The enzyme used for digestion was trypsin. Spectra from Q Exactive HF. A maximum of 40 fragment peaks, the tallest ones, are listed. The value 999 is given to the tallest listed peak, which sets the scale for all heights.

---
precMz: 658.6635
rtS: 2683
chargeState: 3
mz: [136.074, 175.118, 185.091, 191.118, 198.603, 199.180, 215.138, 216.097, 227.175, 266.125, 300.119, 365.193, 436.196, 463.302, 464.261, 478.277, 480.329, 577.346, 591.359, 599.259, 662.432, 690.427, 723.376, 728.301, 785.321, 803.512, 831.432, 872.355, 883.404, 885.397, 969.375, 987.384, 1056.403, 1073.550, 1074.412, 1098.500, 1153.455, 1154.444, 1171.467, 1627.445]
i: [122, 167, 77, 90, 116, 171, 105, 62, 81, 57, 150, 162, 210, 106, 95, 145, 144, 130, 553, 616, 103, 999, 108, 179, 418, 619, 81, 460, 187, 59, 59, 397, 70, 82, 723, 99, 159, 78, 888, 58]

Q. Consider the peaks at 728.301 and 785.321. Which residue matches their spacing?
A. Taking the difference yields 57.020, in agreement with glycine (G), residue mass 57.021.

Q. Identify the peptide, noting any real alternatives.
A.
  LIVHQVIPSDSGEYTC(+57.02)R [0.99]

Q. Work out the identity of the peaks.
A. {"690.427": "b6", "1171.467": "y10", "1074.412": "y9", "803.512": "b7", "599.259": "y4", "591.359": "b5", "872.355": "y7", "785.321": "y6", "987.384": "y8", "436.196": "y3", "728.301": "y5", "199.180": "a2", "175.118": "y1", "365.193": "int. VHQ", "1153.455": "y10-H2O", "300.119": "int. PSD", "478.277": "int. IVHQ", "136.074": "immonium Y", "463.302": "b4", "662.432": "a6", "464.261": "int. VHQV", "227.175": "b2", "1154.444": "y10-NH3", "185.091": "int. PS", "1056.403": "y9-H2O", "969.375": "y8-H2O", "266.125": "int. HQ"}

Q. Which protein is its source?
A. Nesprin-1 (A0A5K4FED1), residues 4562 to 4578; it is shared, with other genes numbering 2.